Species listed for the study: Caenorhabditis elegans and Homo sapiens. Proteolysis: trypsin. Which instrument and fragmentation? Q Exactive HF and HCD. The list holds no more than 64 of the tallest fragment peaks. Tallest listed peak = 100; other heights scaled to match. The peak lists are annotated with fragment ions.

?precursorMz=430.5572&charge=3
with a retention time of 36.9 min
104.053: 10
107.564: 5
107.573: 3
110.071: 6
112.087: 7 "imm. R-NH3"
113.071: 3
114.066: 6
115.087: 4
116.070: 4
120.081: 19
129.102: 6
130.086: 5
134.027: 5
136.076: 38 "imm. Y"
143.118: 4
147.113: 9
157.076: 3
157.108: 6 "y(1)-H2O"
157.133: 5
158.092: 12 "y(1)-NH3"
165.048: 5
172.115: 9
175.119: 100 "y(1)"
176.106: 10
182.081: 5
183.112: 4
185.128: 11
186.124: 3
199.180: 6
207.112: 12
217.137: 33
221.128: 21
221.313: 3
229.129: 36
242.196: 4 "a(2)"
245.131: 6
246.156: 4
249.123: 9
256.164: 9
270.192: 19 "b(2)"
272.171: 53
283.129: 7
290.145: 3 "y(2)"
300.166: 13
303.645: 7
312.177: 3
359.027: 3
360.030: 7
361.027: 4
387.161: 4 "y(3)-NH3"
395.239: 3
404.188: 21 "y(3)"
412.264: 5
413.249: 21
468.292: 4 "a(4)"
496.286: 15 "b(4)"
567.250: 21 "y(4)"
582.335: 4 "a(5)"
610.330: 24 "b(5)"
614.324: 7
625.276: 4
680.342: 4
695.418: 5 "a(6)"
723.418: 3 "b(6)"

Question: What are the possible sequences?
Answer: {"RLPENLYNDR": "99%"}

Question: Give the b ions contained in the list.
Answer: b2, b4, b5 and b6.

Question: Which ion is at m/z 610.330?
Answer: mz=610.330; ion=b(5); description=the first 5 residues (RLPEN), charge 1+